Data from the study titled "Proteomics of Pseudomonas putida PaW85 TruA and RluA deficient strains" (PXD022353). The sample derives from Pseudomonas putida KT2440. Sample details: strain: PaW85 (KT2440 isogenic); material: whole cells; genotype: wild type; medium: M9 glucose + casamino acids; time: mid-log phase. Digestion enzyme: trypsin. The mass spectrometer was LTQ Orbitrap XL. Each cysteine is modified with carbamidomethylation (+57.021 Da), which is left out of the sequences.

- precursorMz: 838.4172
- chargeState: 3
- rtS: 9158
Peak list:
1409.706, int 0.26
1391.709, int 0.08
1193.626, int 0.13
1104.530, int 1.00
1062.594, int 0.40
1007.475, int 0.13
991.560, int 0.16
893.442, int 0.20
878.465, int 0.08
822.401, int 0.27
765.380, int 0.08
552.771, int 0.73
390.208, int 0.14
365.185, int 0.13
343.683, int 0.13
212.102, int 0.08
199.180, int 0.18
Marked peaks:
- 365.19: y3
- 765.38: y7
- 822.40: y8
- 893.44: y9
- 1007.48: y10
- 1104.53: y11
- 552.77: y11²⁺
- 878.47: b9
- 991.56: b10
- 1062.59: b11
- 1193.63: b12
- 1409.71: b14
- 1391.71: b14-H2O
- 212.10: internal PN
Sequences that fit:
1) LVTGEHIGALAMSEPNAGSDVVSMK	favoured
2) LISGEHIGALAMSEPNAGSDVVSMK	outside chance
Another sequence also explains some of the peaks.